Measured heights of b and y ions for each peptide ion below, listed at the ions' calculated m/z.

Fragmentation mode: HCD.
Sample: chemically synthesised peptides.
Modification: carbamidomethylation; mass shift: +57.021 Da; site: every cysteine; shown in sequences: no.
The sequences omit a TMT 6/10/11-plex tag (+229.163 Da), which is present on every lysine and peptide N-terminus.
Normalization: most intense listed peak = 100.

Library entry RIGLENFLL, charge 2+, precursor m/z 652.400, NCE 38
mz:132.102 int:5.0 y1;
mz:245.186 int:13.0 y2;
mz:335.234 int:2.0 b4++;
mz:386.271 int:7.0 b1;
mz:399.755 int:25.0 b5++;
mz:456.777 int:100.0 b6++;
mz:530.311 int:91.0 b7++;
mz:556.377 int:1.0 b3;
mz:586.853 int:33.0 b8++;
mz:669.461 int:1.0 b4;
mz:798.503 int:6.0 b5;
mz:912.546 int:20.0 b6;
mz:1059.615 int:11.0 b7;
mz:1172.699 int:1.0 b8

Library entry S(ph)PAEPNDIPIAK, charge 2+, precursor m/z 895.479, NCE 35
mz:376.276 int:33.0 y1;
mz:397.169 int:47.0 b1;
mz:447.313 int:31.0 y2;
mz:548.832 int:1.0 y8++;
mz:560.397 int:3.0 y3;
mz:565.258 int:8.0 b3;
mz:657.450 int:100.0 y4;
mz:694.301 int:24.0 b4;
mz:770.534 int:26.0 y5;
mz:885.561 int:3.0 y6;
mz:999.604 int:2.0 y7;
mz:1020.424 int:6.0 b7;
mz:1096.656 int:27.0 y8;
mz:1133.508 int:3.0 b8;
mz:1225.699 int:3.0 y9;
mz:1296.736 int:1.0 y10;
mz:1393.789 int:8.0 y11

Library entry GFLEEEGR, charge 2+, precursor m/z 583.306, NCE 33
mz:175.119 int:25.0 y1;
mz:232.140 int:100.0 y2;
mz:287.192 int:10.0 b1;
mz:361.183 int:40.0 y3;
mz:434.260 int:18.0 b2;
mz:490.226 int:25.0 y4;
mz:547.344 int:22.0 b3;
mz:619.268 int:6.0 y5;
mz:676.387 int:41.0 b4;
mz:732.352 int:7.0 y6;
mz:805.429 int:35.0 b5;
mz:879.421 int:5.0 y7;
mz:934.472 int:35.0 b6;
mz:991.493 int:11.0 b7

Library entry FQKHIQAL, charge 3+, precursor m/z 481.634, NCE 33
mz:132.102 int:6.0 y1;
mz:203.139 int:3.0 y2;
mz:331.198 int:3.0 y3;
mz:377.239 int:9.0 b1;
mz:431.781 int:24.0 b3++;
mz:444.282 int:3.0 y4;
mz:500.311 int:100.0 b4++;
mz:556.853 int:32.0 b5++;
mz:620.882 int:8.0 b6++;
mz:656.401 int:2.0 b7++

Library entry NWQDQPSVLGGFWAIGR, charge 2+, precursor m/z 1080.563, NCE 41
mz:175.119 int:41.0 y1;
mz:232.140 int:14.0 y2;
mz:344.213 int:100.0 b1;
mz:345.224 int:14.0 y3;
mz:416.262 int:16.0 y4;
mz:530.292 int:30.0 b2;
mz:602.341 int:10.0 y5;
mz:630.348 int:24.0 y12++;
mz:658.351 int:25.0 b3;
mz:749.409 int:8.0 y6;
mz:773.378 int:73.0 b4;
mz:806.431 int:5.0 y7;
mz:863.452 int:14.0 y8;
mz:901.437 int:31.0 b5;
mz:976.536 int:11.0 y9;
mz:998.489 int:4.0 b6;
mz:1085.521 int:5.0 b7;
mz:1162.637 int:4.0 y11;
mz:1184.590 int:6.0 b8;
mz:1259.690 int:22.0 y12;
mz:1387.748 int:15.0 y13

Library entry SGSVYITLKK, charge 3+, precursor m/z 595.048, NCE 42
mz:317.202 int:33.0 b1;
mz:367.270 int:10.0 y2++;
mz:374.224 int:20.0 b2;
mz:376.276 int:92.0 y1;
mz:423.812 int:15.0 y3++;
mz:461.256 int:70.0 b3;
mz:474.336 int:31.0 y4++;
mz:530.878 int:15.0 y5++;
mz:560.324 int:99.0 b4;
mz:612.410 int:21.0 y6++;
mz:661.944 int:7.0 y7++;
mz:704.434 int:22.0 b9++;
mz:705.460 int:8.0 y8++;
mz:723.387 int:100.0 b5;
mz:733.534 int:25.0 y2;
mz:733.971 int:9.0 y9++;
mz:836.472 int:41.0 b6;
mz:846.618 int:19.0 y3;
mz:937.519 int:26.0 b7;
mz:947.665 int:41.0 y4;
mz:1050.603 int:10.0 b8;
mz:1060.749 int:13.0 y5;
mz:1223.813 int:14.0 y6

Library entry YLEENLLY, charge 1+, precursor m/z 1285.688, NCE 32
mz:393.234 int:30.0 b1;
mz:506.318 int:23.0 b2;
mz:635.360 int:39.0 b3;
mz:764.403 int:42.0 b4;
mz:878.446 int:100.0 b5;
mz:991.530 int:71.0 b6;
mz:1104.614 int:37.0 b7